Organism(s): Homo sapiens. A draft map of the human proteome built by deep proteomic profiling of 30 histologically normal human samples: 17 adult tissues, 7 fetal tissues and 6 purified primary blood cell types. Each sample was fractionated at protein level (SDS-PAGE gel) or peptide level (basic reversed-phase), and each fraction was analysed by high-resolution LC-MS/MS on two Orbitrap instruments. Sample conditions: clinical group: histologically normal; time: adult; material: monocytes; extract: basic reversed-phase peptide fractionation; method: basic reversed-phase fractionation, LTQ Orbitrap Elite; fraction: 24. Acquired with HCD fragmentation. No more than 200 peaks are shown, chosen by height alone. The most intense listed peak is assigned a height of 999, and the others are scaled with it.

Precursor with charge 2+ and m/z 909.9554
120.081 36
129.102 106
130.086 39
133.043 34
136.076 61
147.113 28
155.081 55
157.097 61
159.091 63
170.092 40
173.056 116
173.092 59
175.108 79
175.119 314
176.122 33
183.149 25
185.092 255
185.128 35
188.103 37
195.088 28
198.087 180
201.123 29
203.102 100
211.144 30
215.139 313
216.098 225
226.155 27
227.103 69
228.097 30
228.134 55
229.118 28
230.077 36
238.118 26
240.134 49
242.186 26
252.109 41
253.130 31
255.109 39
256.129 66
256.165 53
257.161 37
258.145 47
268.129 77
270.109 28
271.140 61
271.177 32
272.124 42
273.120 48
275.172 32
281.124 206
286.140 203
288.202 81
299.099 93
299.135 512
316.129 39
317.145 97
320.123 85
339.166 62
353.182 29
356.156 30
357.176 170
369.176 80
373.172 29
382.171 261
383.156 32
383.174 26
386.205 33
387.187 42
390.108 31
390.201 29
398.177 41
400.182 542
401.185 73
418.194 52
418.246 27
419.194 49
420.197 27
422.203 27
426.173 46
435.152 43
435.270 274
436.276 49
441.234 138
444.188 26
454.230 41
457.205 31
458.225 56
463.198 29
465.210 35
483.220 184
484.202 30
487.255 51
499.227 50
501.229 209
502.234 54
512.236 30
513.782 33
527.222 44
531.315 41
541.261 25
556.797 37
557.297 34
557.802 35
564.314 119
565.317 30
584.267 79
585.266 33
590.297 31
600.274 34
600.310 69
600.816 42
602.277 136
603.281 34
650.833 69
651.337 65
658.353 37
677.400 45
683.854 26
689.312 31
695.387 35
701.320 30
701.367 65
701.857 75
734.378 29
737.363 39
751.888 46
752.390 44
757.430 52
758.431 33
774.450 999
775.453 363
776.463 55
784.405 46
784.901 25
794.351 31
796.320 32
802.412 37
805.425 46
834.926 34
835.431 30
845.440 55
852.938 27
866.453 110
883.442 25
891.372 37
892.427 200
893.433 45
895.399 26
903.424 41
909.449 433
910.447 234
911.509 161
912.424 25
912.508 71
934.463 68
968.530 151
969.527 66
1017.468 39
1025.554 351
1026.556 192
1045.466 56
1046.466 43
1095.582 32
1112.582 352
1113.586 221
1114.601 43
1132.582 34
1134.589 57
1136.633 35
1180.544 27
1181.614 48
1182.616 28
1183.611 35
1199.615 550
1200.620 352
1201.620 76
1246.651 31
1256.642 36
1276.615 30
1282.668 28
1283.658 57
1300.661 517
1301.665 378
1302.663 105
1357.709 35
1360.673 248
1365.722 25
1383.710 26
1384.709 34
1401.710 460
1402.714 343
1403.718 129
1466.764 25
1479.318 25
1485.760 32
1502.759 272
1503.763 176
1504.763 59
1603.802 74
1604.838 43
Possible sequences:
  (+43.01)-ATTTTTSSGGHPLEFLR (confident, 99%)
Modified residues: carbamylation on the N-terminus | Theoretical neutral mass: 1817.8908 Da | Precursor error: +3.0 ppm | Share of listed intensity explained: 59% | From protein: UV excision repair protein RAD23 homolog B (RAD23B, P54727) | Species: Homo sapiens | Residues the ladder does not order: G10-H11
Peak annotations: y6 at 774.45 | y11 at 1199.62 | b4-18 at 400.18 | y12 at 1300.66 | b3-18 at 299.14 | y13 at 1401.71 | y12 isotope at 1301.67 | y6 isotope at 775.45 | y11 isotope at 1200.62 | y10 at 1112.58 | y9 at 1025.55 | y13 isotope at 1402.71 | y1 at 175.12 | y3 at 435.27 | y14 at 1502.76 | int TT-18 at 185.09 | b2 at 216.10 | y10 isotope at 1113.59 | b5-18 at 501.23 | y9 isotope at 1026.56 | b2-18 at 198.09 | y14 isotope at 1503.76 | y8 at 968.53 | b6-18 at 602.28 | y13 2nd isotope at 1403.72 | y4 at 564.31 | y12 2nd isotope at 1302.66 | int TT at 203.10 | b3 at 317.15 | y2 at 288.20 | int TT-28 at 175.11 | y11 2nd isotope at 1201.62 | y15 at 1603.80 | b4-18 isotope at 401.19 | y11^2+ at 600.31 | y12^2+ at 650.83 | y8 isotope at 969.53 | y12^2+ isotope at 651.34 | y14 2nd isotope at 1504.76 | y6 2nd isotope at 776.46 | b5-18 isotope at 502.23 | b4 at 418.19 | y6-17 at 757.43 | int PLEF at 487.26 | y3 isotope at 436.28 | y11-18 at 1181.61 | y14^2+ at 751.89 | y5 at 677.40 | y14^2+ isotope at 752.39 | y11^2+ isotope at 600.82 | int GGH at 252.11 | y15^2+ at 802.41 | a2 at 188.10 | y10^2+ at 556.80 | imm(F) at 120.08 | y11-18 2nd isotope at 1183.61 | y10^2+ 2nd isotope at 557.80 | y10^2+ isotope at 557.30 | y13-18 isotope at 1384.71 | b6-18 isotope at 603.28 | y1 isotope at 176.12 | y6-17 isotope at 758.43 | y2-17 at 271.18 | b7-18 at 689.31 | b8 at 794.35 | y4 isotope at 565.32 | int PL at 211.14 | a4 at 390.20 | int GH at 195.09 | y11-18 isotope at 1182.62 | y3-17 at 418.25 | y16^2+ at 852.94 | y13-18 at 1383.71 | int PL-28 at 183.15